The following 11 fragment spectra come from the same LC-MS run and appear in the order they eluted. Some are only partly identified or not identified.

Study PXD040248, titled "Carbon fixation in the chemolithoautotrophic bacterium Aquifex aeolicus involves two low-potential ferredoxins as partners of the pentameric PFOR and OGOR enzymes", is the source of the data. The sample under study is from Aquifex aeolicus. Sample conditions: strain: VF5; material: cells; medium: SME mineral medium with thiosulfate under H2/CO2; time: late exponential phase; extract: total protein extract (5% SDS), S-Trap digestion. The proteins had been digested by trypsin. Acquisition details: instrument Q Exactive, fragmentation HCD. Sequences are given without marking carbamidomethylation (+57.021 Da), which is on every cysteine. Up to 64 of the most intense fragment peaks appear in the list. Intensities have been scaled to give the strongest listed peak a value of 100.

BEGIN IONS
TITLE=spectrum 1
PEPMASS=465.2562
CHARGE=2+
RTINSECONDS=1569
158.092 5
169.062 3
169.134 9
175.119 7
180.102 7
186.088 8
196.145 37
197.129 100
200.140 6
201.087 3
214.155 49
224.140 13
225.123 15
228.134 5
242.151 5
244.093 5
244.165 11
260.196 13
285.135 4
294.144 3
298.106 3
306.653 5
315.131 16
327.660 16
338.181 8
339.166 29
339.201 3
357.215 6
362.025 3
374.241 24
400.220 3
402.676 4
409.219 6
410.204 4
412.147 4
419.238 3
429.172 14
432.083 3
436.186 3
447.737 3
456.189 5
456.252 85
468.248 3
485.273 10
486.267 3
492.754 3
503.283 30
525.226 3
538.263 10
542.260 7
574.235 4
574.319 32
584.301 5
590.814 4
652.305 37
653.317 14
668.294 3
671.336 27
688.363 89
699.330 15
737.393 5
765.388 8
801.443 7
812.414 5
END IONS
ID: QINAENIK
Estimated confidence: 0.99
PTMs: none
Molecular formula: C39H68N12O14
Precursor error: +0.1 ppm
Termini: one end was not made by the enzyme
Order taken from the database: I7-K8
Annotated peaks: 158.092 -> int(NA-CO); 186.088 -> int(NA); 200.140 -> int(IN-CO); 201.087 -> int(AE); 214.155 -> a2; 224.140 -> b2-H2O; 225.123 -> b2-NH3; 228.134 -> int(IN); 242.151 -> b2; 244.093 -> int(EN); 260.196 -> y2; 315.131 -> int(NAE); 338.181 -> b3-H2O; 339.166 -> b3-NH3; 357.215 -> y3-NH3; 374.241 -> y3; 409.219 -> b4-H2O; 410.204 -> b4-NH3; 429.172 -> int(NAEN); 456.252 -> precursor-H2O 2+; 485.273 -> y4-H2O; 503.283 -> y4; 538.263 -> b5-H2O; 574.319 -> y5; 652.305 -> b6-H2O; 671.336 -> y6-NH3; 688.363 -> y6; 765.388 -> b7-H2O; 801.443 -> y7

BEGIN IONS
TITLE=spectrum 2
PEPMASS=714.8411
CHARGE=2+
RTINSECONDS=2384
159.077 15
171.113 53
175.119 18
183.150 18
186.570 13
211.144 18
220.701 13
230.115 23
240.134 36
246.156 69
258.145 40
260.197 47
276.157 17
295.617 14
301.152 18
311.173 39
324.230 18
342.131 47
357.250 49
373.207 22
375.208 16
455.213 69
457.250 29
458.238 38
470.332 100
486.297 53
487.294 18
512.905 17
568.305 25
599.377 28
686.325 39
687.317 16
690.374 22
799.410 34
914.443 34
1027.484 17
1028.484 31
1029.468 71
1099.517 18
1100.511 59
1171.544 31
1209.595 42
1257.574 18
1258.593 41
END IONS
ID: AVSAAN[Deamidated]DINDPNAR
Estimated confidence: 0.95
PTMs: deamidation on N6
Molecular formula: C57H93N19O24
Precursor error: +2.5 ppm
Order taken from the database: A1-V2, N9-D10, P11-N12
Annotated peaks: 171.113 -> b2; 175.119 -> y1; 230.115 -> int(SAA); 240.134 -> b3-H2O; 246.156 -> y2; 258.145 -> b3; 311.173 -> b4-H2O; 457.250 -> y4; 686.325 -> y6; 799.410 -> y7; 914.443 -> y8; 1029.468 -> y9; 1100.511 -> y10; 1171.544 -> y11; 1258.593 -> y12

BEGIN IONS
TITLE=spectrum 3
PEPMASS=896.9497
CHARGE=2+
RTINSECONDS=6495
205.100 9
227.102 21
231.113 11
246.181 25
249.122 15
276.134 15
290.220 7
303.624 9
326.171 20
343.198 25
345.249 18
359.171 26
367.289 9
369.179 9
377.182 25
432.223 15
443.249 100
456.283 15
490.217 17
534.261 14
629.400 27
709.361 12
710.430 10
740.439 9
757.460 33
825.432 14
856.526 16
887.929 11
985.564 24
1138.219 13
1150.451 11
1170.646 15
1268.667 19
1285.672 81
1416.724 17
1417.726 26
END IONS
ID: GAFTMN[Deamidated]GQEVQGNIVVK
Estimated confidence: 0.90
PTMs: deamidation on N6
Molecular formula: C77H125N21O26S
Precursor error: +1.3 ppm
Order taken from the database: G1-F3, G7-Q8, G12-I14, V16-K17
Annotated peaks: 231.113 -> int(FT-H2O); 246.181 -> y2; 249.122 -> int(FT); 276.134 -> b3; 345.249 -> y3; 359.171 -> b4-H2O; 377.182 -> b4; 490.217 -> b5-H2O; 629.400 -> y6; 740.439 -> y7-NH3; 757.460 -> y7; 856.526 -> y8; 985.564 -> y9; 1170.646 -> y11; 1285.672 -> y12; 1416.724 -> y13; 1417.726 -> y13 isotope

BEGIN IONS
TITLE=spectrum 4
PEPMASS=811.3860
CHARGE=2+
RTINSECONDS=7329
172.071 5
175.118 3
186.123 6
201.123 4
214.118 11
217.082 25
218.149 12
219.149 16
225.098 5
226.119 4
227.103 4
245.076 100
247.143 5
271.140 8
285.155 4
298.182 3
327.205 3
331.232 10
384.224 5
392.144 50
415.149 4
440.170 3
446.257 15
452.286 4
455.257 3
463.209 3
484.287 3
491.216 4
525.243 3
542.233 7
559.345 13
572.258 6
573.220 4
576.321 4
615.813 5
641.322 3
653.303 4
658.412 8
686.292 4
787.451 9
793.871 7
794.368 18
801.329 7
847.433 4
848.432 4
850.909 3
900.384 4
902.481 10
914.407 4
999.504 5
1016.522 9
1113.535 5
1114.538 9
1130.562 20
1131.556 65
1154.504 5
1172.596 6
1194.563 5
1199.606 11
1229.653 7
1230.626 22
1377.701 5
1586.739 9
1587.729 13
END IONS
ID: DEFVN[Deamidated]NDEVIDIAK
Estimated confidence: 0.98
PTMs: deamidation on N5
Molecular formula: C70H108N16O28
Precursor error: +3.4 ppm
Order taken from the database: D1-E2, A13-K14
Annotated peaks: 201.123 -> y2-NH3; 217.082 -> a2; 218.149 -> y2; 219.149 -> int(FV-CO); 245.076 -> b2; 247.143 -> int(FV); 331.232 -> y3; 392.144 -> b3; 446.257 -> y4; 491.216 -> b4; 559.345 -> y5; 615.813 -> y11 2+; 658.412 -> y6; 787.451 -> y7; 902.481 -> y8; 999.504 -> y9-NH3; 1016.522 -> y9; 1113.535 -> y10-H2O; 1114.538 -> y10-NH3; 1131.556 -> y10; 1230.626 -> y11; 1377.701 -> y12

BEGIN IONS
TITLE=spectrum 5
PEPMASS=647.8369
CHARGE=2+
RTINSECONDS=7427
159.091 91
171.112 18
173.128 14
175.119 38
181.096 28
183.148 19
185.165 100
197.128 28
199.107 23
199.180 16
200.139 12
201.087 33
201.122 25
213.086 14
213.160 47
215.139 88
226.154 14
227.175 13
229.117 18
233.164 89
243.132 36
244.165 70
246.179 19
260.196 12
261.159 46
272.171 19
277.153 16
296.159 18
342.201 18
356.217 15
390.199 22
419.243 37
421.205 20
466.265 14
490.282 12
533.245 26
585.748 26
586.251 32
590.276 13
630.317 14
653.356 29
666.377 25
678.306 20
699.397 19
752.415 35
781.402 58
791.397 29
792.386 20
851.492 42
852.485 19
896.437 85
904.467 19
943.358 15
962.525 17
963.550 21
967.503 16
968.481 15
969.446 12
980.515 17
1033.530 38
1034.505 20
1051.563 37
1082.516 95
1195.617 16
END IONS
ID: VLWDN[Deamidated]SLYGVK
Estimated confidence: 0.98
PTMs: deamidation on N5
Molecular formula: C61H91N13O18
Precursor error: -1.0 ppm
Order taken from the database: S6-L7, Y8-G9, V10-K11
Annotated peaks: 159.091 -> W immonium; 185.165 -> a2; 213.160 -> b2; 246.179 -> y2; 421.205 -> int(SLYG); 466.265 -> y4; 533.245 -> y9-NH3 2+; 666.377 -> y6; 781.402 -> y7; 896.437 -> y8; 1082.516 -> y9; 1195.617 -> y10

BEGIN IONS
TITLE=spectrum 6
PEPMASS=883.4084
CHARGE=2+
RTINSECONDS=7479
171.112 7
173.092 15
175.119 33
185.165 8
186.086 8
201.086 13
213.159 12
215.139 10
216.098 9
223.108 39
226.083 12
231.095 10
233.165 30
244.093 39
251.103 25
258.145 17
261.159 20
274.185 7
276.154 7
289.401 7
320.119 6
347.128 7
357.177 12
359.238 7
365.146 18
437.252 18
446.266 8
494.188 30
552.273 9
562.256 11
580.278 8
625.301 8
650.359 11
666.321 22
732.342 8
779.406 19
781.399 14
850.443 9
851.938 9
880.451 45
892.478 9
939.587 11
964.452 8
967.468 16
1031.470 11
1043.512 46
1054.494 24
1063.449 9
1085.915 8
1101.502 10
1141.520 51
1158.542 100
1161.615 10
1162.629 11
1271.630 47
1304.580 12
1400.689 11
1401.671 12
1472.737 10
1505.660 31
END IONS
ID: SYNEIDYTINDYVR with an M+1 precursor
Estimated confidence: 0.99
PTMs: none
Molecular formula: C78H113N19O28
Order taken from the database: S1-Y2
Annotated peaks: 175.119 -> y1; 215.139 -> int(TI); 216.098 -> int(NE-CO); 223.108 -> a2; 226.083 -> int(NE-H2O); 244.093 -> int(NE); 251.103 -> b2; 274.185 -> y2; 357.177 -> int(NEI); 365.146 -> b3; 437.252 -> y3; 494.188 -> b4; 552.273 -> y4; 666.321 -> y5; 779.406 -> y6; 880.451 -> y7; 1043.512 -> y8; 1141.520 -> y9-NH3; 1158.542 -> y9; 1271.630 -> y10

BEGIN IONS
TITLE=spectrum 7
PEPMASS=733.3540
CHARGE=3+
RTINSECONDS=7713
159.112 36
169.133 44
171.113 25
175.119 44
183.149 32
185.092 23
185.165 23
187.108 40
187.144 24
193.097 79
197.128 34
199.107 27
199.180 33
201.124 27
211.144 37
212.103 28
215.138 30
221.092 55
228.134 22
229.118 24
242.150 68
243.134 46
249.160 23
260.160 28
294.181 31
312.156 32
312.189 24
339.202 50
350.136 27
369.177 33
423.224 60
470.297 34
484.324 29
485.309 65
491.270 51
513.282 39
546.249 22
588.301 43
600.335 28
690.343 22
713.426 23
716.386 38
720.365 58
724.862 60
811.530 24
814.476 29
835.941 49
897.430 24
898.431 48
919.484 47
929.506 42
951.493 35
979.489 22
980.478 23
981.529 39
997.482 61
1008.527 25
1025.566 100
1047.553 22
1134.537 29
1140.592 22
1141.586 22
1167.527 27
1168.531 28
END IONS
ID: GYEYGYAGPVDPNTLDPIGAK with an M+1 precursor
Estimated confidence: 0.90
PTMs: none
Molecular formula: C100H145N23O33
Order taken from the database: G1-Y2, Y4-V10, P12-N13, P17-K21
Annotated peaks: 193.097 -> a2; 201.124 -> y2-NH3; 221.092 -> b2; 242.150 -> int(IGA); 312.156 -> int(PVD); 339.202 -> int(PIGA); 350.136 -> b3; 369.177 -> int(GPVD); 485.309 -> y5; 513.282 -> y10 2+; 600.335 -> y6; 713.426 -> y7; 814.476 -> y8; 980.478 -> y19-NH3 2+; 1008.527 -> y10-NH3; 1025.566 -> y10; 1140.592 -> y11; 1141.586 -> y11 isotope

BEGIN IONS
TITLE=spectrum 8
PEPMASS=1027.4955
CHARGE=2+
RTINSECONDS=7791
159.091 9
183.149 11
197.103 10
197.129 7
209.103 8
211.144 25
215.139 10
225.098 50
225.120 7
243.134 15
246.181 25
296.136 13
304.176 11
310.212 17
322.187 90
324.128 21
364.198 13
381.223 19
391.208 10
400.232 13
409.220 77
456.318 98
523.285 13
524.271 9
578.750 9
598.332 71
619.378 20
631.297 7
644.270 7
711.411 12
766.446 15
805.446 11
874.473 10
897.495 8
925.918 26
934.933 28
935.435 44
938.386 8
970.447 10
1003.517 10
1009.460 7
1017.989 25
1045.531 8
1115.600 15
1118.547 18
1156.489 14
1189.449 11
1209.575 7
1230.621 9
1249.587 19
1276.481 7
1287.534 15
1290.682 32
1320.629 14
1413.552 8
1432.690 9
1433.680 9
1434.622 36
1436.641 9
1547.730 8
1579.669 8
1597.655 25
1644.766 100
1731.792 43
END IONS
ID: IAHSPDSDDAFMFYPLVK with an M+1 precursor
Estimated confidence: 0.99
PTMs: none
Molecular formula: C95H137N21O28S
Order taken from the database: S7-D8, A10-F11, P15-L16, V17-K18
Annotated peaks: 183.149 -> int(PL-CO); 197.103 -> int(HS-CO); 209.103 -> int(AH); 211.144 -> int(PL); 225.098 -> int(HS); 246.181 -> y2; 296.136 -> int(AHS); 304.176 -> b3-H2O; 310.212 -> int(PLV); 322.187 -> b3; 381.223 -> a4; 391.208 -> b4-H2O; 409.220 -> b4; 456.318 -> y4; 578.750 -> b11 2+; 619.378 -> y5; 644.270 -> b12 2+; 766.446 -> y6; 897.495 -> y7; 925.918 -> y16-H2O 2+; 934.933 -> y16 2+; 935.435 -> y16 2+ isotope; 938.386 -> b9; 970.447 -> y17 2+; 1017.989 -> precursor-H2O 2+; 1115.600 -> y9; 1156.489 -> b11; 1230.621 -> y10; 1287.534 -> b12; 1432.690 -> y12; 1547.730 -> y13; 1579.669 -> b14-H2O; 1597.655 -> b14; 1644.766 -> y14; 1731.792 -> y15

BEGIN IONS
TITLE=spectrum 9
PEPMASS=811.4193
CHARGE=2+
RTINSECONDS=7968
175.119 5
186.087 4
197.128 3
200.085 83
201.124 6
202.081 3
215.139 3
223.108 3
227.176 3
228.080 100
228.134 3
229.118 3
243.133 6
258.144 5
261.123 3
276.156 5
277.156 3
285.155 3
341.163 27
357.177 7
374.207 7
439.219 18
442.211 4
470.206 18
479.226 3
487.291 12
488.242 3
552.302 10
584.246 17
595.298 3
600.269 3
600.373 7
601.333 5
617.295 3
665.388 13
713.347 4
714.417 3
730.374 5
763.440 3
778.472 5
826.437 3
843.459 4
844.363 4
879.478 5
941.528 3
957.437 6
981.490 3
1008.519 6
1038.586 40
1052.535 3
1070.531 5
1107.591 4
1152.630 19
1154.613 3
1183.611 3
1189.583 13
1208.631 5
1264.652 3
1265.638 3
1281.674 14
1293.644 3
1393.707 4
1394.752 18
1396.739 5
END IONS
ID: EVGQTVEFEALMLR
Estimated confidence: 0.60
Next best: something unlisted (confidence 0.40)
Annotated peaks: 175.119 -> y1; 201.124 -> a2; 229.118 -> b2; 258.144 -> a3; 879.478 -> y7; 1008.519 -> y8; 1107.591 -> y9; 1208.631 -> y10; 1393.707 -> y12

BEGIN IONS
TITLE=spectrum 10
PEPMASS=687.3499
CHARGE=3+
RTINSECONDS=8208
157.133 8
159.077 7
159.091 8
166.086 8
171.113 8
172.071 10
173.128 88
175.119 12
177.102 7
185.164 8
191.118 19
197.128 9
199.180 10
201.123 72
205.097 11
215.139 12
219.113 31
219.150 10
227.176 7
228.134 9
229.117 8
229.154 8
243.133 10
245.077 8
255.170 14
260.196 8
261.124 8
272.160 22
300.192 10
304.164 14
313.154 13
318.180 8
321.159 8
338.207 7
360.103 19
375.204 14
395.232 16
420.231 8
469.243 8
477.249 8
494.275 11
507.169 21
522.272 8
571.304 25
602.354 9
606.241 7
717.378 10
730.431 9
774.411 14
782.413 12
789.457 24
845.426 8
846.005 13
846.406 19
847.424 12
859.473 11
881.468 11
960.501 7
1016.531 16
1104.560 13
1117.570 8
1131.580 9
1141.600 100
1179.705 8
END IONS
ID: SIVFDEDIPYVEEVLHR
Estimated confidence: 0.85
Next best: something unlisted (confidence 0.15)
PTMs: none
Molecular formula: C94H142N22O30
Precursor error: +0.8 ppm
Termini: one end was not made by the enzyme
Order taken from the database: S1-I2, F4-I8, P9-V11, E12-H16
Annotated peaks: 173.128 -> a2; 175.119 -> y1; 201.123 -> b2; 300.192 -> b3; 360.103 -> int(DED); 507.169 -> int(FDED); 571.304 -> y9 2+; 782.413 -> y6; 1141.600 -> y9

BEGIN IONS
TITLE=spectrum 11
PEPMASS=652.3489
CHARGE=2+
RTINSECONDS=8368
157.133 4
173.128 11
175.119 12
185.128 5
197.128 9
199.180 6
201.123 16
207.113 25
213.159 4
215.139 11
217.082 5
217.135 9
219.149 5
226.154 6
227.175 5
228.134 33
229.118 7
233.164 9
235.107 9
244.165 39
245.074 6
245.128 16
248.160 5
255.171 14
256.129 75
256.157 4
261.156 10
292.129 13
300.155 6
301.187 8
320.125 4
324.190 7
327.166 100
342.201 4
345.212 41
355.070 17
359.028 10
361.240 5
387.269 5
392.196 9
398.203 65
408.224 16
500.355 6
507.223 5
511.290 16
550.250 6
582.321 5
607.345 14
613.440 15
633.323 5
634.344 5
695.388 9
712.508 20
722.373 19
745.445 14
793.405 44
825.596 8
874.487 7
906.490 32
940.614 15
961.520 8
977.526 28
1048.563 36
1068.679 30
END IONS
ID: [Formyl]-GGIAALADYVTPK
Estimated confidence: 0.90
PTMs: formylation on the N-terminus
Molecular formula: C59H94N14O19
Precursor error: +1.0 ppm
Order taken from the database: G1-I3, Y9-V10, P12-K13
Annotated peaks: 157.133 -> int(IA-CO); 173.128 -> int(VT-CO); 185.128 -> int(IA); 201.123 -> int(VT); 226.154 -> y2-H2O; 228.134 -> a3; 244.165 -> y2; 256.129 -> b3; 300.155 -> int(LAD); 327.166 -> b4; 345.212 -> y3; 398.203 -> b5; 511.290 -> b6; 582.321 -> b7; 607.345 -> y5; 722.373 -> y6; 793.405 -> y7; 906.490 -> y8; 977.526 -> y9; 1048.563 -> y10